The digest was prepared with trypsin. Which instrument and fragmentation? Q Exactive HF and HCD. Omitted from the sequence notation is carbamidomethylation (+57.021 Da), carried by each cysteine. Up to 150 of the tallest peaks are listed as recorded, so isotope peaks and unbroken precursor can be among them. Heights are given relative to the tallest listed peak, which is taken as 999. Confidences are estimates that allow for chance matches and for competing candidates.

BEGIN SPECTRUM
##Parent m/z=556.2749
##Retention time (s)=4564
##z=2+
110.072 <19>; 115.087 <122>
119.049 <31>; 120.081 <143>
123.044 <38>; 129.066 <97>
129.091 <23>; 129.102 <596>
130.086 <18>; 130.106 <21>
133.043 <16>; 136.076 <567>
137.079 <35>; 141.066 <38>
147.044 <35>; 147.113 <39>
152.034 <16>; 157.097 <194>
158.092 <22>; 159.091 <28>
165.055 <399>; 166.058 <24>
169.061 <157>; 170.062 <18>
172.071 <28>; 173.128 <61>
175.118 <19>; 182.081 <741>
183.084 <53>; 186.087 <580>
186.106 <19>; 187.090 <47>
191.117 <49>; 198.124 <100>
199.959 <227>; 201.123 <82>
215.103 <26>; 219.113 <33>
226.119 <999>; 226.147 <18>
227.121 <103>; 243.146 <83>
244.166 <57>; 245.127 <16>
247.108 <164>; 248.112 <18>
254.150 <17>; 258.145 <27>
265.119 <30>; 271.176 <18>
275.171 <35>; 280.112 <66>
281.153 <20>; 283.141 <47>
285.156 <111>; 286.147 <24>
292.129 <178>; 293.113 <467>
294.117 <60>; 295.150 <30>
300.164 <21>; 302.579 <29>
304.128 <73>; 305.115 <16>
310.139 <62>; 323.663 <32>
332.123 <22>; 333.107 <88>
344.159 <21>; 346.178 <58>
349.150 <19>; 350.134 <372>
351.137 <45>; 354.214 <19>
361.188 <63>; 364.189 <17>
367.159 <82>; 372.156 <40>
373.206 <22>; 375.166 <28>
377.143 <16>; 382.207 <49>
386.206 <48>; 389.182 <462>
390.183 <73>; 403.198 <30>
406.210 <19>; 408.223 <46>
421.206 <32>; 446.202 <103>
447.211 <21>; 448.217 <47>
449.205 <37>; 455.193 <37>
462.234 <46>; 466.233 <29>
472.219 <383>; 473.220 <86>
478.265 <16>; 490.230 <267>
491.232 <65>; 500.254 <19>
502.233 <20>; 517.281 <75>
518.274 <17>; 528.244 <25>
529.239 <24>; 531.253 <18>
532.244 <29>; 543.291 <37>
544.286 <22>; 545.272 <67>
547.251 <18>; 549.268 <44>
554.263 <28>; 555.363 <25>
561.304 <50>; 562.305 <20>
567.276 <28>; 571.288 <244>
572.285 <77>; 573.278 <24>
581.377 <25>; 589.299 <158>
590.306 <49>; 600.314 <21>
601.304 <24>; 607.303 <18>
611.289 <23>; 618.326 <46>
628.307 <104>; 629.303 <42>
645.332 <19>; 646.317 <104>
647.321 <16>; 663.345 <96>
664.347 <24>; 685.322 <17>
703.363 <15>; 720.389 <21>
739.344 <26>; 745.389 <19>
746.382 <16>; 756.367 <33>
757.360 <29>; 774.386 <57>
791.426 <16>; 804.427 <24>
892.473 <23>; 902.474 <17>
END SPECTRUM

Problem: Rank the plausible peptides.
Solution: GVPQYTVGQY, near certain

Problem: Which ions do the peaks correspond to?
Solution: 129.102: a(2); 130.106: a(2) 13C; 136.076: Y immonium; 137.079: Y immonium 13C; 157.097: b(2); 182.081: y(1); 183.084: y(1) 13C; 254.150: b(3); 258.145: TVG internal; 285.156: VGQ internal; 292.129: y(2)-H2O; 293.113: y(2)-NH3; 294.117: y(2)-NH3 13C; 310.139: y(2); 349.150: y(3)-H2O; 350.134: y(3)-NH3; 351.137: y(3)-NH3 13C; 354.214: a(4); 367.159: y(3); 382.207: b(4); 386.206: TVGQ internal; 389.182: PQY internal; 390.183: PQY internal 13C; 421.206: YTVG internal; 448.217: y(4)-H2O; 449.205: y(4)-NH3; 466.233: y(4); 490.230: PQYT internal; 491.232: PQYT internal 13C; 528.244: b(5)-NH3; 545.272: b(5); 549.268: y(5)-H2O; 567.276: y(5); 589.299: PQYTV internal; 590.306: PQYTV internal 13C; 618.326: a(6); 628.307: b(6)-H2O; 646.317: b(6); 647.321: b(6) 13C; 745.389: b(7)

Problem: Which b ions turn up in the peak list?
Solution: b2, b3, b4, b5, b6 and b7.

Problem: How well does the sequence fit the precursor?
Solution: The error is +0.6 ppm, given a calculated m/z of 556.2746.